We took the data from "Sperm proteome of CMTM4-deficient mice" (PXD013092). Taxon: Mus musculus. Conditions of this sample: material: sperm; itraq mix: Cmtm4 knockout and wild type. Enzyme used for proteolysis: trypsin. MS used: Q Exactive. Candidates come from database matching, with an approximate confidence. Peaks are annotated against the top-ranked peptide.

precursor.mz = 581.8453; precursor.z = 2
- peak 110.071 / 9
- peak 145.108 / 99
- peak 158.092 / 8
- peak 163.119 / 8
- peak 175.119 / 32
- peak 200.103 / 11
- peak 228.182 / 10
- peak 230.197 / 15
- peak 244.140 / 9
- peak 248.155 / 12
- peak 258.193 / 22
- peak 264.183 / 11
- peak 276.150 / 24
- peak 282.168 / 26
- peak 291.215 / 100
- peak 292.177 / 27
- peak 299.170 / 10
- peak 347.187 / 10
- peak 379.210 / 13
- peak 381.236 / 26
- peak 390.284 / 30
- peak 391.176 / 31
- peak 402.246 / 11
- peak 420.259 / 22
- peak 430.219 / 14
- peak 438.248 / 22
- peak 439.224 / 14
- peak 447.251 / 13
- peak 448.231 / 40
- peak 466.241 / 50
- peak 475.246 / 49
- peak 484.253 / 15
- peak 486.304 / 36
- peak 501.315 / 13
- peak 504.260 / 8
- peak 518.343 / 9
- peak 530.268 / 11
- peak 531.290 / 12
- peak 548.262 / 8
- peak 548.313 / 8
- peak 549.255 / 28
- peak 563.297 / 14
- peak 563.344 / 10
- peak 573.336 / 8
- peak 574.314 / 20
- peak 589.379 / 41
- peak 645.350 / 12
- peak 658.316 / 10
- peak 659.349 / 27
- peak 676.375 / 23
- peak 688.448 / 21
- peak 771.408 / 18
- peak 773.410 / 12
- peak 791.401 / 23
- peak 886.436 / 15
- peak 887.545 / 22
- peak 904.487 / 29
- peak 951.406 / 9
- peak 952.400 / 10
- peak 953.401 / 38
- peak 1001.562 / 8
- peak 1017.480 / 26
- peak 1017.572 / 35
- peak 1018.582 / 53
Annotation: 291.215 (y1) | 145.108 (cleaved tag) | 475.246 (b3) | 589.379 (y4) | 390.284 (y2) | 276.150 (b1) | 887.545 (y7) | 688.448 (y5) | 574.314 (b4) | 447.251 (a3) | 501.315 (y3-NH3) | 773.410 (b6) | 645.350 (b5) | 248.155 (a1) | 299.170 (internal AQV) | 347.187 (b2) | 518.343 (y3) | 573.336 (precursor-NH3^2)
Suggested sequence: [+144.1021]-MAQVAQVK[+144.1021]
Match confidence: 0.99
Lower-ranked matches: none close
Chemical formula: C45[13C]6H91N13[15N]2O13S; Calculated mass: 1161.6783 Da; Mass error: -2.0 ppm; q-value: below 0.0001; Protein match: Transmembrane 7 superfamily member 3 (Tm7sf3, Q9CRG1); Species: Mus musculus